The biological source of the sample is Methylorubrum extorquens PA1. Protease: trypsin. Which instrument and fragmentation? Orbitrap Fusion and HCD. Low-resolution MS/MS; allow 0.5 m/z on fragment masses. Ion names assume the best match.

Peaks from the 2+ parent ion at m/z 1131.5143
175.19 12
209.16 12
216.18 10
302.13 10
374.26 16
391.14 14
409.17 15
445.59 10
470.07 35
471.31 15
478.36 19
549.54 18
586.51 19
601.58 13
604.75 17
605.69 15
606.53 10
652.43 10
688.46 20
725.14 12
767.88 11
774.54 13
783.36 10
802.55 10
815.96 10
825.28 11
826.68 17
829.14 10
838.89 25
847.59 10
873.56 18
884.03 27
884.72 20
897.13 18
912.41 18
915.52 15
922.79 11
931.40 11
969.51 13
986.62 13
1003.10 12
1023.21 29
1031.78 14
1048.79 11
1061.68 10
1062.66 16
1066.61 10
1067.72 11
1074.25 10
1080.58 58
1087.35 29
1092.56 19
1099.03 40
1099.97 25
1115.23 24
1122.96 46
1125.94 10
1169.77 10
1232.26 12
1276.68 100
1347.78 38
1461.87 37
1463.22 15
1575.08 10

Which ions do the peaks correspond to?
175.19 -> y1 +R | 391.14 -> y3 +SE | 478.36 -> y4 +S | 549.54 -> y5 +A | 1080.58 -> y10 | 1276.68 -> y12 +PV | 1347.78 -> y13 +A | 1461.87 -> y14 +N | 1575.08 -> y15 +L | 897.13 -> y17^2 +MS | 1003.10 -> y19^2 +PD | 1031.78 -> y20^2 +G | 470.07 -> b5 | 601.58 -> b6 +M | 688.46 -> b7 +S | 915.52 -> b9 +LN | 986.62 -> b10 +A | 374.26 -> y3-17 | 1062.66 -> y10-18 | 783.36 -> b8-18 | 969.51 -> b10-17 | 1066.61 -> b11-17 | 1122.96 -> precursor-18^2

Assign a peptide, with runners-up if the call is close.
LSGPDMSLNAPVGEESEASSER
Probability: 0.99

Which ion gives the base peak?
The peak at m/z 1276.68 is the ion y12, which here means the last 12 residues (PVGEESEASSER), charge 1+.

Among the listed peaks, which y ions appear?
y1, y3, y4, y5, y10, y12, y13, y14, y15, y17, y19 and y20.

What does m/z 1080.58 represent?
The peak at m/z 1080.58 comes from y10, that is, the last 10 residues (GEESEASSER), charge 1+.